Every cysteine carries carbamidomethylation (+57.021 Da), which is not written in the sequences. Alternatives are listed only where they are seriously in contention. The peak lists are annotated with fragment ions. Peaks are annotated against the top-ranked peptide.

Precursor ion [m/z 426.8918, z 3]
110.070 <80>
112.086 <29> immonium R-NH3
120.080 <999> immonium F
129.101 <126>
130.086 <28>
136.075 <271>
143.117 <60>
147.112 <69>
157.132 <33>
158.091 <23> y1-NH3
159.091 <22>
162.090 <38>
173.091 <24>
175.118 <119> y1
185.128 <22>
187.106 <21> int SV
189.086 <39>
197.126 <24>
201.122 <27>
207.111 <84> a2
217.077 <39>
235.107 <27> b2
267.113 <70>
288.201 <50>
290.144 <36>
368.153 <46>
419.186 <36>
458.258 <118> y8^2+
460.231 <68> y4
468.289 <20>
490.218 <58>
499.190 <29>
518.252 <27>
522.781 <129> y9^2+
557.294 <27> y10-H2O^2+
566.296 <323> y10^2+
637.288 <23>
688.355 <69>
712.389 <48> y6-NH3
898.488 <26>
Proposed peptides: {"FSESVLRPMGR": 0.99}
Mods: none | Elemental formula: C55H91N17O16S | Calculated mass: 1277.6550 Da | Precursor mass error: -1.1 ppm | Intensity explained: 59% | Backbone bonds with an ion: 5 of 10 | Measured neutral mass: 1277.654 Da

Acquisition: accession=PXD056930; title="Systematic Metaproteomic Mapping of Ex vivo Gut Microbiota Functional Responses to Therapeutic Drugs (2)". The protease here was trypsin. Fragmentation by HCD; spectra measured on Orbitrap Exploris 480.